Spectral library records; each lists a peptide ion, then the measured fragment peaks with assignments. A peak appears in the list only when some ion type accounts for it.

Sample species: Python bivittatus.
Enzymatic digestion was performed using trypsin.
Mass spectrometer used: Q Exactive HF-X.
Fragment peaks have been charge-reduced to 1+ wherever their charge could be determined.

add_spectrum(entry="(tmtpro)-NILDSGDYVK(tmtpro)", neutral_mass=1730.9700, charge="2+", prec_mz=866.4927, msms={136.076: (3.0, "immonium Y"), 305.214: (11.1, "cleaved tag"), 391.263: (2.5, "a1"), 419.257: (29.6, "b1"), 451.320: (43.7, "y1"), 504.347: (9.6, "a2"), 532.342: (20.6, "b2"), 550.389: (11.4, "y2"), 617.430: (1.6, "a3"), 645.426: (14.3, "b3"), 713.452: (26.2, "y3"), 760.453: (35.4, "b4"), 819.491: (1.4, "a5"), 828.477: (4.3, "y4"), 847.481: (5.3, "b5"), 857.489: (3.0, "parent-H2O²⁺"), 885.500: (8.8, "y5"), 904.507: (3.0, "b6"), 972.533: (25.6, "y6"), 1001.532: (3.3, "b7-H2O"), 1002.512: (1.7, "b7-NH3"), 1019.534: (33.0, "b7"), 1069.543: (1.8, "y7-H2O"), 1087.559: (13.5, "y7"), 1154.602: (4.2, "a8"), 1164.590: (1.8, "b8-H2O"), 1182.596: (15.9, "b8"), 1200.644: (11.0, "y8"), 1253.670: (1.9, "a9"), 1281.665: (16.1, "b9"), 1313.729: (6.1, "y9"), 1731.978: (100.0, "parent")})
Confidence: 99%

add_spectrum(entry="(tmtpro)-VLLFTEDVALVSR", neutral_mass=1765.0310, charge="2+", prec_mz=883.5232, msms={120.081: (3.1, "immonium F"), 158.092: (1.2, "y1-NH3"), 175.119: (6.7, "y1"), 245.124: (1.9, "y2-NH3"), 262.151: (2.2, "y2"), 305.214: (8.2, "cleaved tag"), 346.124: (1.7, "internal TED"), 361.219: (1.4, "y3"), 376.288: (9.6, "a1"), 404.283: (23.8, "b1"), 474.302: (1.5, "y4"), 493.192: (1.7, "internal FTED"), 517.367: (13.0, "b2"), 545.341: (2.5, "y5"), 630.451: (10.7, "b3"), 759.435: (5.4, "y7"), 777.519: (6.7, "b4"), 878.566: (3.3, "b5"), 888.476: (2.5, "y8"), 989.527: (6.0, "y9"), 989.598: (2.2, "b6-H2O"), 1007.612: (1.3, "b6"), 1122.636: (10.7, "b7"), 1136.595: (11.6, "y10"), 1221.705: (4.2, "b8"), 1249.678: (11.0, "y11"), 1292.741: (4.5, "b9"), 1362.763: (22.0, "y12"), 1766.037: (100.0, "parent")})
Confidence: 99%

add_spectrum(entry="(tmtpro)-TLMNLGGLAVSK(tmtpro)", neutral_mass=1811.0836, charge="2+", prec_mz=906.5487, msms={305.214: (37.2, "cleaved tag"), 406.262: (70.9, "b1"), 451.320: (76.1, "y1"), 519.346: (54.4, "b2"), 538.352: (100.0, "y2"), 637.421: (49.3, "y3"), 650.387: (55.2, "b3"), 708.458: (50.4, "y4"), 764.429: (75.0, "b4"), 821.541: (13.2, "y5"), 849.519: (16.9, "a5"), 877.514: (22.4, "b5"), 934.534: (14.5, "b6"), 935.593: (28.9, "y7"), 991.558: (17.2, "b7"), 1048.670: (27.1, "y8"), 1076.644: (18.1, "a8"), 1104.642: (49.4, "b8"), 1162.712: (28.1, "y9"), 1275.751: (41.4, "y10-H2O"), 1293.751: (20.2, "y10"), 1361.782: (15.3, "b11")})
Confidence: 99%

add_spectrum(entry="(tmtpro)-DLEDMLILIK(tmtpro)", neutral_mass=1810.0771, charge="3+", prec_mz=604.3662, msms={199.181: (10.2, "internal LI-CO"), 227.176: (3.0, "internal LI"), 305.215: (5.3, "cleaved tag"), 420.241: (5.7, "b1"), 451.320: (69.0, "y1"), 564.404: (59.6, "y2"), 662.369: (6.0, "b3"), 677.488: (28.3, "y3"), 777.395: (100.0, "b4"), 790.572: (7.6, "y4"), 880.442: (2.4, "a5"), 908.435: (96.6, "b5"), 1021.519: (55.0, "b6"), 1134.602: (6.4, "b7")})
Confidence: 99%

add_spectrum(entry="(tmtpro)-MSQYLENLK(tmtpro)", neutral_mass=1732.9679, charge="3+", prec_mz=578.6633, msms={136.076: (96.3, "immonium Y"), 198.087: (3.5, "internal SQ-H2O"), 200.139: (6.5, "internal NL-CO"), 215.139: (3.4, "internal LE-CO"), 216.098: (2.5, "internal SQ"), 226.082: (5.6, "internal EN-H2O"), 228.134: (1.8, "internal NL"), 243.134: (7.4, "internal LE"), 244.093: (3.9, "internal EN"), 249.160: (6.1, "internal YL-CO"), 277.154: (3.4, "internal YL"), 305.214: (10.4, "cleaved tag"), 339.166: (1.6, "internal LEN-H2O"), 357.177: (3.3, "internal LEN"), 408.260: (2.8, "a1"), 436.255: (21.1, "b1"), 451.320: (81.5, "y1"), 505.276: (7.8, "b2-H2O"), 523.287: (14.0, "b2"), 564.404: (22.4, "y2"), 623.351: (11.9, "a3"), 633.335: (19.3, "b3-H2O"), 651.346: (100.0, "b3"), 661.420: (7.8, "y3-NH3"), 678.447: (21.6, "y3"), 786.414: (18.6, "a4"), 789.479: (4.2, "y4-H2O"), 790.463: (12.4, "y4-NH3"), 797.382: (3.2, "b4-NH3"), 807.490: (13.5, "y4"), 814.409: (77.1, "b4"), 899.497: (2.0, "a5"), 903.547: (2.3, "y5-NH3"), 920.574: (1.9, "y5"), 927.493: (11.9, "b5"), 1028.541: (1.2, "a6"), 1056.535: (6.5, "b6"), 1170.578: (3.0, "b7"), 1283.663: (1.5, "b8")})
Confidence: 99%

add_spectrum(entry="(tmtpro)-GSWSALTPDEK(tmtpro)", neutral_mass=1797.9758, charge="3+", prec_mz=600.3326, msms={157.134: (2.2, "internal AL-CO"), 159.092: (3.4, "immonium W"), 171.113: (2.7, "internal TP-CO"), 181.097: (2.2, "internal TP-H2O"), 185.092: (10.5, "internal PD-CO"), 185.128: (2.2, "internal AL"), 199.107: (2.1, "internal TP"), 213.087: (18.2, "internal PD"), 215.139: (10.1, "internal LT"), 286.176: (3.7, "internal ALT"), 305.214: (8.9, "cleaved tag"), 314.134: (2.7, "internal TPD"), 342.129: (5.2, "internal PDE"), 362.236: (6.1, "b1"), 449.268: (13.9, "b2"), 451.320: (33.7, "y1"), 562.352: (7.7, "y2-H2O"), 580.363: (43.0, "y2"), 607.352: (7.4, "a3"), 617.337: (2.7, "b3-H2O"), 635.347: (19.1, "b3"), 677.379: (3.7, "y3-H2O"), 694.384: (5.9, "a4"), 695.389: (49.5, "y3"), 704.369: (55.2, "b4-H2O"), 722.379: (48.8, "b4"), 765.421: (14.3, "a5"), 774.432: (7.4, "y4-H2O"), 775.405: (32.6, "b5-H2O"), 792.442: (100.0, "y4"), 793.413: (96.1, "b5"), 875.479: (3.0, "y5-H2O"), 878.505: (5.2, "a6"), 893.489: (13.1, "y5"), 906.500: (26.0, "b6"), 979.554: (1.9, "a7"), 989.535: (2.4, "b7-H2O"), 1007.547: (16.1, "b7")})
Confidence: 99%